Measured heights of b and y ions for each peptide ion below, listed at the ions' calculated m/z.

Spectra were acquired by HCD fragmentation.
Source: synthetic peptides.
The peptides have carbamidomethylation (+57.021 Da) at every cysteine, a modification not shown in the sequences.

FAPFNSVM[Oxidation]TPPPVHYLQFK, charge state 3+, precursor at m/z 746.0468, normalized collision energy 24
219.11: 545 "b2+"
418.23: 91 "y6++"
564.81: 91 "y9++"
613.34: 999 "y10++"
663.86: 182 "y11++"
698.39: 91 "y5+"
737.38: 363 "y12++"
786.92: 273 "y13++"
830.43: 273 "y14++"
835.45: 182 "y6+"
887.45: 726 "y15++"
960.99: 273 "y16++"
1009.51: 909 "y17++"
1031.57: 91 "y8+"
1128.62: 182 "y9+"
1225.67: 273 "y10+"

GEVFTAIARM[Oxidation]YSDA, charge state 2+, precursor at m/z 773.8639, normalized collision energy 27
187.07: 599 "b2+"
205.08: 260 "y2+"
286.14: 999 "b3+"
292.11: 180 "y3+"
433.21: 170 "b4+"
455.18: 60 "y4+"
534.26: 170 "b5+"
546.78: 60 "b10++"
557.76: 40 "y10++"
605.29: 290 "b6+"
631.30: 90 "y11++"
671.83: 130 "b12++"
718.38: 130 "b7+"
758.31: 460 "y6+"
789.41: 100 "b8+"
829.35: 949 "y7+"
942.43: 829 "y8+"
945.52: 200 "b9+"
1013.47: 749 "y9+"
1092.55: 150 "b10+"
1114.52: 889 "y10+"
1255.61: 280 "b11+"
1261.59: 460 "y11+"
1342.65: 130 "b12+"
1360.66: 60 "y12+"

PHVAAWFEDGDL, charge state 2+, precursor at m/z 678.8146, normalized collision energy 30
132.10: 569 "y1+"
235.12: 609 "b2+"
247.13: 380 "y2+"
304.15: 80 "y3+"
331.67: 30 "b6++"
334.19: 260 "b3+"
405.22: 340 "b4+"
419.18: 130 "y4+"
469.73: 80 "b8++"
476.26: 719 "b5+"
527.24: 40 "b9++"
548.22: 90 "y5+"
662.34: 999 "b6+"
695.29: 120 "y6+"
809.41: 639 "b7+"
881.37: 40 "y7+"
938.45: 340 "b8+"
1053.48: 120 "b9+"
1110.50: 130 "b10+"
1225.53: 340 "b11+"

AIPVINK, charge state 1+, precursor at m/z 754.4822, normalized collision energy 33
147.11: 50 "y1+"
185.13: 40 "b2+"
261.16: 360 "y2+"
282.18: 140 "b3+"
374.24: 390 "y3+"
381.25: 220 "b4+"
473.31: 40 "y4+"
494.33: 50 "b5+"
570.36: 999 "y5+"
683.45: 20 "y6+"

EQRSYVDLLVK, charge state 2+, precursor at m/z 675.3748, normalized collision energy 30
147.11: 529 "y1+"
246.18: 529 "y2+"
359.27: 140 "y3+"
414.21: 30 "b3+"
439.70: 180 "b7++"
472.35: 410 "y4+"
496.25: 390 "b8++"
546.82: 20 "y9++"
552.79: 140 "b9++"
587.38: 50 "y5+"
602.32: 20 "b10++"
610.85: 629 "y10++"
664.30: 10 "b5+"
686.44: 20 "y6+"
763.37: 70 "b6+"
849.51: 20 "y7+"
878.40: 909 "b7+"
936.54: 60 "y8+"
991.48: 809 "b8+"
1104.57: 999 "b9+"
1203.64: 509 "b10+"
1220.70: 10 "y10+"

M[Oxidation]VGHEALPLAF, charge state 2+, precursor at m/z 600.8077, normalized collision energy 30
166.09: 430 "y1+"
237.12: 300 "y2+"
321.14: 20 "b6++"
377.68: 140 "b7++"
426.21: 659 "b8++"
441.19: 30 "b4+"
447.26: 180 "y4+"
482.75: 50 "b9++"
518.27: 20 "b10++"
570.23: 50 "b5+"
641.27: 140 "b6+"
754.36: 999 "b7+"
851.41: 40 "b8+"
964.49: 270 "b9+"
1035.53: 100 "b10+"

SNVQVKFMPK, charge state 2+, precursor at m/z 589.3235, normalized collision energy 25
147.11: 70 "y1+"
202.08: 719 "b2+"
244.17: 999 "y2+"
301.15: 370 "b3+"
375.21: 220 "y3+"
429.21: 210 "b4+"
488.79: 709 "y8++"
522.27: 260 "y4+"
528.28: 290 "b5+"
545.81: 170 "y9++"
650.37: 340 "y5+"
749.44: 450 "y6+"
803.44: 230 "b7+"
877.50: 609 "y7+"
934.48: 749 "b8+"
976.56: 280 "y8+"

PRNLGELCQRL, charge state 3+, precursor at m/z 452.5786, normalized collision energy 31
132.10: 60 "y1+"
184.61: 20 "b3++"
241.15: 30 "b4++"
254.16: 90 "b2+"
269.66: 80 "b5++"
288.20: 60 "y2+"
288.65: 70 "y4++"
334.18: 120 "b6++"
368.20: 220 "b3+"
390.72: 20 "b7++"
416.26: 310 "y3+"
481.29: 120 "b4+"
538.31: 300 "b5+"
576.29: 999 "y4+"
667.35: 769 "b6+"
689.38: 330 "y5+"
780.44: 100 "b7+"
818.42: 60 "y6+"
875.44: 60 "y7+"

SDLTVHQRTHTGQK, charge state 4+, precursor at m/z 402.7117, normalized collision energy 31
147.11: 160 "y1+"
203.07: 250 "b2+"
316.15: 10 "b3+"
332.19: 100 "y3+"
364.86: 320 "y9+++"
397.88: 170 "y10+++"
414.23: 40 "y7++"
426.22: 30 "b11+++"
431.57: 330 "y11+++"
433.24: 130 "y4+"
469.26: 320 "y12+++"
478.26: 290 "y8++"
507.60: 70 "y13+++"
516.27: 10 "b5+"
546.79: 999 "y9++"
570.30: 50 "y5+"
588.30: 40 "b10++"
596.32: 519 "y10++"
638.82: 70 "b11++"
646.84: 709 "y11++"
671.35: 30 "y6+"
955.51: 60 "y8+"

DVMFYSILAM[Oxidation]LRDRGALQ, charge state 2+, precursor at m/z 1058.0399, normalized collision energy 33
147.08: 200 "y1+"
215.10: 400 "b2+"
346.14: 799 "b3+"
493.21: 400 "b4+"
544.32: 999 "y5+"
1000.53: 599 "y17++"

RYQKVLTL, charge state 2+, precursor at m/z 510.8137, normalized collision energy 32
132.10: 230 "y1+"
233.15: 999 "y2+"
320.17: 60 "b2+"
338.20: 300 "b5++"
346.23: 80 "y3+"
394.74: 420 "b6++"
445.27: 270 "b7++"
448.23: 290 "b3+"
576.33: 579 "b4+"
675.39: 769 "b5+"
788.48: 859 "b6+"
889.53: 40 "b7+"

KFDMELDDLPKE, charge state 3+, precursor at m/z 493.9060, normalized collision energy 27
148.06: 80 "y1+"
187.11: 30 "y3++"
243.65: 30 "y4++"
276.16: 100 "y2+"
301.16: 10 "y5++"
326.14: 30 "b5++"
358.68: 40 "y6++"
373.21: 999 "y3+"
391.20: 80 "b3+"
415.22: 60 "y7++"
486.29: 190 "y4+"
497.71: 10 "b8++"
522.24: 220 "b4+"
601.32: 350 "y5+"
651.28: 759 "b5+"
716.35: 509 "y6+"
764.36: 160 "b6+"
829.43: 90 "y7+"
879.39: 50 "b7+"
994.42: 220 "b8+"

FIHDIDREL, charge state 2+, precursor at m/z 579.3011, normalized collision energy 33
132.10: 10 "y1+"
261.16: 20 "b2+"
398.22: 100 "b3+"
417.25: 90 "y3+"
449.23: 999 "b7++"
505.77: 60 "y8++"
513.25: 30 "b4+"
532.27: 80 "y4+"
645.36: 260 "y5+"
760.38: 559 "y6+"
897.46: 370 "b7+"
1010.53: 10 "y8+"